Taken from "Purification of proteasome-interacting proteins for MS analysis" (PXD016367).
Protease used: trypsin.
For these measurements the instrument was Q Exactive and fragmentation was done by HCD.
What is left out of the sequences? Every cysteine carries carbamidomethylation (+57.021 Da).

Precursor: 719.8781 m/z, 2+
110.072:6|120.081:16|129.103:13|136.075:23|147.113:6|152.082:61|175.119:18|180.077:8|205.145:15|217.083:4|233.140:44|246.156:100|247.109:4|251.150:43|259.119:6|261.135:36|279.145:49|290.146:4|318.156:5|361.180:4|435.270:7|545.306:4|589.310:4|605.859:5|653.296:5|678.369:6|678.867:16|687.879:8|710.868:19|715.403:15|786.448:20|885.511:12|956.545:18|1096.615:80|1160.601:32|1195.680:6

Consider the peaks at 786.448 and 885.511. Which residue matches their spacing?
Delta = 99.063; match: valine (V) (residue mass 99.068).

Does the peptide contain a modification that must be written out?
Yes, this peptide carries acetylation on the N-terminus and oxidation on M4.

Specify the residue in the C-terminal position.
Arginine (R)

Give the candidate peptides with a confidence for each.
[+42.0106]-HVGM[+15.9949]AVAGLLADAR
How sure: probable, 85%
Could also be: none

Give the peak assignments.
ion	m/z
imm. H	110.072
a1	152.082
y1	175.119
b1	180.077
y2	246.156
a2	251.150
b2-H2O	261.135
b2	279.145
b3-H2O	318.156
y3	361.180
y5	545.306
b6-CH4SO	589.310
b6	653.296
parent-CH4SO++	687.879
parent-H2O++	710.868
y7	715.403
y8	786.448
y9	885.511
y10	956.545
y12-CH4SO	1096.615
y12	1160.601
y13-CH4SO	1195.680